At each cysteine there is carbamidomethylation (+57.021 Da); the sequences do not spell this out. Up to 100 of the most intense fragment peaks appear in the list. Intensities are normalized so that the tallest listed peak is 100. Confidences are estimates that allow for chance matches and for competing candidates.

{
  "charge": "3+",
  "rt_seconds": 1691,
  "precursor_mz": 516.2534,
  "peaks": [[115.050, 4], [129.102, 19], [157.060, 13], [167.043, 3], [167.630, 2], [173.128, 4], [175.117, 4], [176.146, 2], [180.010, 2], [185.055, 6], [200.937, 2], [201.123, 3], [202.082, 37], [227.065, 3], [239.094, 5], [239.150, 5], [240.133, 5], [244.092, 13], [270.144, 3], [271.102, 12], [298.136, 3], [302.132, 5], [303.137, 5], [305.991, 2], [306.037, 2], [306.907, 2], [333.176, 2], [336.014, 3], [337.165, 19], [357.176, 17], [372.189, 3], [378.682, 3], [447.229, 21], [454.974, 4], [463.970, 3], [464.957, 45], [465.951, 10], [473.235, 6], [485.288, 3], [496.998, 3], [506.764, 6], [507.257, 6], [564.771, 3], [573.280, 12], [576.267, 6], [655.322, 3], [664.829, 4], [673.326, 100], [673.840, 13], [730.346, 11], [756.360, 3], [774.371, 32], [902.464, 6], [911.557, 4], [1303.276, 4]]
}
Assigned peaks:
y1 +R: 175.117
y4 +ANS: 447.229
y5 +E: 576.267
y6 +P: 673.326
y6++: 337.165
y7 +T: 774.371
y8 +K: 902.464
y10++ +DQ: 573.280
y13++ +NSL: 730.346
b2 +SN: 202.082
y6-H2O: 655.322
y9-H2O++: 506.764
y9-NH3++: 507.257
y10-NH3++: 564.771
y12-NH3++: 664.829
b2-NH3: 185.055
b3-H2O: 271.102
b7-NH3: 756.360
b7-NH3++: 378.682
internal-SL-CO: 173.128
internal-SL: 201.123
internal-DQ: 244.092
internal-PEA: 298.136
internal-LDQ: 357.176
internal-DQKT: 473.235
Best match: SNSLDQKTPEANSR (almost certain)
Theoretical neutral mass: 1545.7383 Da; Mass error: +0.0 ppm; Matched intensity: 65%; Backbone bonds with an ion: 9 of 13; Protein: Kinesin-like protein KIF1B (KIF1B, O60333); Residues: 1643-1656

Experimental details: The sample comes from Homo sapiens. The proteins were cleaved with trypsin. Fragmentation was done with HCD.